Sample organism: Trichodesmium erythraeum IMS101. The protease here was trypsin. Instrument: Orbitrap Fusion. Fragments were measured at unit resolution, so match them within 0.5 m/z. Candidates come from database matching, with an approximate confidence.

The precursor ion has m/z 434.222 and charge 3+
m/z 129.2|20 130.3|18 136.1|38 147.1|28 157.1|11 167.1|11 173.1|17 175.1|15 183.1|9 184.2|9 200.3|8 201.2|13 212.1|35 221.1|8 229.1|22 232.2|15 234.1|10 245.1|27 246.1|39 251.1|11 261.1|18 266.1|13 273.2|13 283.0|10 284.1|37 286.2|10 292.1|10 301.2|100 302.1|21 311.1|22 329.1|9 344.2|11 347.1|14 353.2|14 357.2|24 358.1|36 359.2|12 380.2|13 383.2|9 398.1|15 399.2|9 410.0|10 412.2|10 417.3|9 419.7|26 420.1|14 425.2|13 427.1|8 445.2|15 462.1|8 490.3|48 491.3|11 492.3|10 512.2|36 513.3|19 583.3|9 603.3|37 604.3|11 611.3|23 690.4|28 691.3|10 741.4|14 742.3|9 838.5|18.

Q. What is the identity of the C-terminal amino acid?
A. Lysine (K)

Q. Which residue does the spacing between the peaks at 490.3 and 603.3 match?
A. For a gap of 113.0, the match is leucine or isoleucine (L/I), with residue mass 113.1.

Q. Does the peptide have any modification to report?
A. The answer is no.

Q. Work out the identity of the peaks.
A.
147.1,y1
246.1,y2
490.3,y4
603.3,y5
690.4,y6
301.2,b2
398.1,b3
512.2,b4
611.3,b5
357.2,y3-H2O
380.2,b3-H2O or y10+++
136.1,Imm-Y
491.3,y4 isotope
604.3,y5 isotope
691.3,y6 isotope

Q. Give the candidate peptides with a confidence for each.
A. YHPNVSIDEVK
Estimated probability: 99%
Other candidates: none close

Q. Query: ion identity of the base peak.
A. The peak at m/z 301.2 is the ion b2, which here means the first 2 residues (YH), charge 1+.

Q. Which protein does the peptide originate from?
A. Glutamate dehydrogenase (Tery_4311, Q10WR8), residues 73 to 83.

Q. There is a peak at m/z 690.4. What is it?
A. The signal at m/z 690.4 is annotated y6: the last 6 residues (SIDEVK), charge 1+.